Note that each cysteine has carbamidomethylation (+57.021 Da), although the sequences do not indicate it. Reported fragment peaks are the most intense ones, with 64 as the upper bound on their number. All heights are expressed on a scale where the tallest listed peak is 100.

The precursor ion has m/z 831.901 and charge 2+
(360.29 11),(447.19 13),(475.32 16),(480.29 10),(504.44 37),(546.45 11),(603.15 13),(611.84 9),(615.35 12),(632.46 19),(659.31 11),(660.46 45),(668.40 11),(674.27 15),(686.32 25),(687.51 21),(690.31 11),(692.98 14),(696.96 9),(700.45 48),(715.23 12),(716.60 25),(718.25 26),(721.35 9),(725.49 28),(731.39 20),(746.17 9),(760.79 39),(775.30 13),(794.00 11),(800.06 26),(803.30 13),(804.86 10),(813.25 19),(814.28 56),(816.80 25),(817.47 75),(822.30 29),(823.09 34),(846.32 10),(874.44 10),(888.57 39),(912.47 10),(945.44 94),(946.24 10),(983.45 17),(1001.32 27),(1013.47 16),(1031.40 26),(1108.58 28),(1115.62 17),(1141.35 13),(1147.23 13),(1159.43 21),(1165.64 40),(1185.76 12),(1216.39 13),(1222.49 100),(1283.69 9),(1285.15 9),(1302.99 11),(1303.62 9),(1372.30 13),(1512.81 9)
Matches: {"AAAGGLGGYGAGQQGSGQR": "99%"}
Elemental formula: C67H107N25O25 | Share of listed intensity explained: 53% | Measured neutral mass: 1661.787 Da | Termini: one end was not made by the enzyme
Peak annotations:
* 360.29 = y3
* 447.19 = y4
* 480.29 = b7-H2O
* 504.44 = y5
* 611.84 = y13 2+
* 615.35 = y6-NH3
* 632.46 = y6
* 668.40 = y14 2+
* 696.96 = y15 2+
* 700.45 = b9-H2O
* 718.25 = b9
* 725.49 = y16 2+
* 775.30 = b10
* 817.47 = y8
* 823.09 = prec-H2O 2+
* 846.32 = b11
* 888.57 = y9
* 945.44 = y10
* 946.24 = y10 M+1
* 1013.47 = b13-H2O
* 1031.40 = b13
* 1108.58 = y11
* 1159.43 = b14
* 1165.64 = y12
* 1222.49 = y13
* 1303.62 = b16

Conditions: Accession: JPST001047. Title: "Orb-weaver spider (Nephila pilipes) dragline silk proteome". Source organism: Nephila pilipes. Proteins were subjected to digestion with trypsin. Spectrometer: LTQ Orbitrap. Fragment masses are of low resolution, good to about 0.5 m/z.